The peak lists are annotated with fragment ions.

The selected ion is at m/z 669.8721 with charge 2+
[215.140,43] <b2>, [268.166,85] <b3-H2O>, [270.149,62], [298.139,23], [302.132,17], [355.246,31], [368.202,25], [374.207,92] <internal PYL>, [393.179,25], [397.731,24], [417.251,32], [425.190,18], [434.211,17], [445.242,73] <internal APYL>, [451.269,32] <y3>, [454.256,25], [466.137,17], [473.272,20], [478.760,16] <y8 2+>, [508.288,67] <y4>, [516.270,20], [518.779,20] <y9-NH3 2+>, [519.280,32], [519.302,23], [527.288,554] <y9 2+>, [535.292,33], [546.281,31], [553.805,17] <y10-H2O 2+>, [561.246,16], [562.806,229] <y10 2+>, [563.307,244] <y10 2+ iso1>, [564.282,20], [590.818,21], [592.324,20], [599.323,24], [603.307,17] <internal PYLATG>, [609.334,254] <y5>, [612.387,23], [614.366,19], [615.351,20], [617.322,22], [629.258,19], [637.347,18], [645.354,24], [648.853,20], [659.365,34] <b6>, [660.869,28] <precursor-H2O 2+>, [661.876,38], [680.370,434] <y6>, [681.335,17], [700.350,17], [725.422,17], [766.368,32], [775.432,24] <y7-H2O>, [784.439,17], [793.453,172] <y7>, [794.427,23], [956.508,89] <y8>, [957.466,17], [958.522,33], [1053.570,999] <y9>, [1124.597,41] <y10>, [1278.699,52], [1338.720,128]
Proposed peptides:
1) LTAPYLATGYLR - 99%
Cleavages seen: 8 of 11
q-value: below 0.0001
Measured neutral mass: 1337.730 Da
Stretches of unproven order: L1-T2, Y10-R12

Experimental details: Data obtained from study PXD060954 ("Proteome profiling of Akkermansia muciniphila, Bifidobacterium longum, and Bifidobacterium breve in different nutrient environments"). This one is from Akkermansia muciniphila ATCC BAA-835. Sample details: strain: ATCC BAA-835; treatment: monoculture; medium: BHI base medium; material: cell pellet; time: 24 h. The protein sample was treated with trypsin for digestion. Recorded on timsTOF Pro.